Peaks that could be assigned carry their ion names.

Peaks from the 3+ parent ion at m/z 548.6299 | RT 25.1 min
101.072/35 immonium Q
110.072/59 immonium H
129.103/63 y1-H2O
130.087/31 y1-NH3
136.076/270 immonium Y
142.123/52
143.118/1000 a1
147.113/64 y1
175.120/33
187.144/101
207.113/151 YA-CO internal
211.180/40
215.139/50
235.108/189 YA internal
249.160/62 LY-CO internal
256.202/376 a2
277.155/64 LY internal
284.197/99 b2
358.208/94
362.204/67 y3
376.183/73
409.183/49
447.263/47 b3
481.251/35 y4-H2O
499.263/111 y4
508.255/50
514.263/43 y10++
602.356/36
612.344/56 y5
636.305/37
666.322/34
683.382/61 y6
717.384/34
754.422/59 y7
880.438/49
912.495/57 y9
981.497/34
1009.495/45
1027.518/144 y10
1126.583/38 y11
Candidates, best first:
1) [Carbamidomethyl]-ILYAVDGTAALHSQK, 0.70
Precursor neutral mass: 1642.868 Da

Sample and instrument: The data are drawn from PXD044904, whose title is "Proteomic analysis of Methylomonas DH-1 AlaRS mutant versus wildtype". Species of origin: Methylomonas sp. The study asks why a single-point mutation (L219M) in alanyl-tRNA synthetase raises lactate tolerance in the methanotroph Methylomonas sp. DH-1. Whole-cell proteomes of strains carrying wild-type AlaRS or AlaRS L219M were compared under normal growth and lactate stress. Sample details: strain: DH-1; material: cells; medium: nitrate mineral salts medium with 20% methane. Peptides were produced with trypsin as the protease. Run on Q Exactive Plus, fragmented with HCD.